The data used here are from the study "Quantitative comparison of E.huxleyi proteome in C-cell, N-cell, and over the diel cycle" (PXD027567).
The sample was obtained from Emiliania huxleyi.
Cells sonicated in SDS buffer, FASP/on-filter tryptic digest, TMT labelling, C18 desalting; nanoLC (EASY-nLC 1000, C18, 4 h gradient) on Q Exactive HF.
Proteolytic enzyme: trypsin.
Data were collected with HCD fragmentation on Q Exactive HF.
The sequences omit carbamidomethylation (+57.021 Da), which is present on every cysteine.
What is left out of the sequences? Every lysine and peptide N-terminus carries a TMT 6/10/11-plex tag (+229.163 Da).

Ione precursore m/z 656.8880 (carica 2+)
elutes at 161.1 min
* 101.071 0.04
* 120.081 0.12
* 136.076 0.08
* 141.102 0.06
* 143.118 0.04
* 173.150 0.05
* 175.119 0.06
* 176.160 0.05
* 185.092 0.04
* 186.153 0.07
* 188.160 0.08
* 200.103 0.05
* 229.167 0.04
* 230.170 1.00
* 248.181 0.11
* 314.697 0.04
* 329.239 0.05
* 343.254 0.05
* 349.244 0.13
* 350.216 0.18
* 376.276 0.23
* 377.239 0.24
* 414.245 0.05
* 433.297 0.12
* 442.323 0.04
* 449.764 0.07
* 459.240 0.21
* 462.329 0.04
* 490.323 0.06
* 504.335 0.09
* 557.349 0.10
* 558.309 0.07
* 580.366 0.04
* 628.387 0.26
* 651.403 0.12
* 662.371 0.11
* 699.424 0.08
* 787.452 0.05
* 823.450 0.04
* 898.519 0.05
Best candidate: FIGDAFGK
Chance of being right: 99%
Mods: only the fixed ones
Formula: C57[13C]8H99N11[15N]2O15
Calculated monoisotopic mass: 1311.7593 Da
Precursor error: +1.7 ppm
Intensity explained: 51%
Cleavages seen: 6 of 7
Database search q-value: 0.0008
Residues the ladder does not order: G3-D4
Fragment ions: imm. F (120.081); tag ion (230.170); a1 (349.244); y1 (376.276); b1 (377.239); y2 (433.297); a2 (462.329); b2 (490.323); y3 (580.366); y4 (651.403); b4 (662.371); y6 (823.450)
Further peaks fit a co-eluting peptide: VIDAAQAVAIPADQK (3+), giving b2 (442.323); y2 (504.335); b3 (557.349); b4 (628.387); b5 (699.424); y5 (787.452); b7 (898.519)